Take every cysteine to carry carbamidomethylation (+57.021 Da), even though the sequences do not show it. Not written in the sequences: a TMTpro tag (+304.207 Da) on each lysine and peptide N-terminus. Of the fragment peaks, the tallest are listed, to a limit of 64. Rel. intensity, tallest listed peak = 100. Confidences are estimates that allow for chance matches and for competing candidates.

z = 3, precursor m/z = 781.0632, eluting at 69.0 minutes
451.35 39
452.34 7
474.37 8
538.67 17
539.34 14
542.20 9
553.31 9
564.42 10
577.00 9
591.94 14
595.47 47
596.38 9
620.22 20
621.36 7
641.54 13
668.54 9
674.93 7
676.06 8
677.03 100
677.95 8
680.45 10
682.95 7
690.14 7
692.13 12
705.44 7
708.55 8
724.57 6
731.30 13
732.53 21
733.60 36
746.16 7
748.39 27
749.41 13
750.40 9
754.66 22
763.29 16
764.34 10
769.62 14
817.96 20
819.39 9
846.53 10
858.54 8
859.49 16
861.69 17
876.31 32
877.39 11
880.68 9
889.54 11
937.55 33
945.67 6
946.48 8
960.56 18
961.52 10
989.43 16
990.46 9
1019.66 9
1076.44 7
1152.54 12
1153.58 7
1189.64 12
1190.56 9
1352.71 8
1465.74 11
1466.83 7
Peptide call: TLWNQELYIQQDNSER
Posterior probability: 99%
Alternative assignments: nothing close
Molecular formula: C96[13C]7H158N26[15N]2O34; Precursor error: +0.3 ppm; Backbone bonds with an ion: 10 of 15; Protein: G-patch domain and KOW motifs-containing protein (GPKOW, Q92917); Protein's organism: Homo sapiens; Measured neutral mass: 2340.168 Da; Residues the ladder does not order: T1-W3, D12-S14, E15-R16
Peak assignments:
* 620.22 = y5+
* 748.39 = y6+
* 876.31 = y7+
* 989.43 = y8+
* 1152.54 = y9+
* 577.00 = y9++
* 705.44 = b3+
* 819.39 = b4+
* 474.37 = b5++
* 1076.44 = b6+
* 1189.64 = b7+
* 595.47 = b7++
* 1352.71 = b8+
* 677.03 = b8++
* 1465.74 = b9+
* 733.60 = b9++
* 861.69 = b11++
* 1019.66 = b14++
* 731.30 = y6-NH3+
* 724.57 = b9-H2O++
* 621.36 = y5+ isotope
* 749.41 = y6+ isotope
* 877.39 = y7+ isotope
* 990.46 = y8+ isotope
* 1153.58 = y9+ isotope
* 1190.56 = b7+ isotope
* 1466.83 = b9+ isotope

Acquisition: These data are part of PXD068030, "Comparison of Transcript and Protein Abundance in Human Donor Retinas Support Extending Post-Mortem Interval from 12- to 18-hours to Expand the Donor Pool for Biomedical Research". The biological material was derived from Homo sapiens. Recorded for this sample: material: retina (macular punch inferior to fovea); mixed in multiplex: post-mortem interval 12 h and 18 h, 7 donors; fraction: high pH fraction 23% acetonitrile. Protease used: trypsin. Instrument and fragmentation method: Orbitrap Eclipse, CID. Expect fragment mass errors of up to 0.5 m/z.